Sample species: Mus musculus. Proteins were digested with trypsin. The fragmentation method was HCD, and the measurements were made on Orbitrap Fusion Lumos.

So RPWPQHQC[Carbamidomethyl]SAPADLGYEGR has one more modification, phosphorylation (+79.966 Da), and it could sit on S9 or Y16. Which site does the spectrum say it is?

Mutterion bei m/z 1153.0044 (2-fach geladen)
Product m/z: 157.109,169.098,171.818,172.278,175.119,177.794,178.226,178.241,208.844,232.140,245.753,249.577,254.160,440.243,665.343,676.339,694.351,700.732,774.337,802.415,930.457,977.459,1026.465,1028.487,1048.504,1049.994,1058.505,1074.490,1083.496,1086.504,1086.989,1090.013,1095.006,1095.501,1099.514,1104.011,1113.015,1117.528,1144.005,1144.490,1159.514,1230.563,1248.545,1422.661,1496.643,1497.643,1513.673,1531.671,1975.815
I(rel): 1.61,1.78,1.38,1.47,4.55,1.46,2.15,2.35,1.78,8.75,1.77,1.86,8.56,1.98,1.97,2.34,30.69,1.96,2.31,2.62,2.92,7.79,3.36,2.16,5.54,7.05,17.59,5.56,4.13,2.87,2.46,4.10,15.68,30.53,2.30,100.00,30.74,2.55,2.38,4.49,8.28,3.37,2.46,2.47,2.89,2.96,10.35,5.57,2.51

Site = S9; peptide = RPWPQHQC[Carbamidomethyl]S[Phospho]APADLGYEGR. Supporting ion data: y6 at 694.351, y9 at 977.459 and y10 at 1048.504. Fit: S9, not Y16.

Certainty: confident
Explained peaks: 175.119 y1, 232.140 y2, 694.351 y6, 977.459 y9, 1048.504 y10, 254.160 b2, 440.243 b3, 665.343 b5, 802.415 b6, 930.457 b7, 1496.643 b12, 157.109 y1-H2O, 676.339 y6-H2O, 1117.528 y11-H3PO4, 1159.514 b9-H3PO4, 1230.563 b10-H3PO4, 1513.673 b13-H3PO4, 1104.011 precursor-H3PO4²⁺, 1144.005 precursor-H2O²⁺, 1144.490 precursor-NH3²⁺, 169.098 AP internal, 1497.643 b12 13C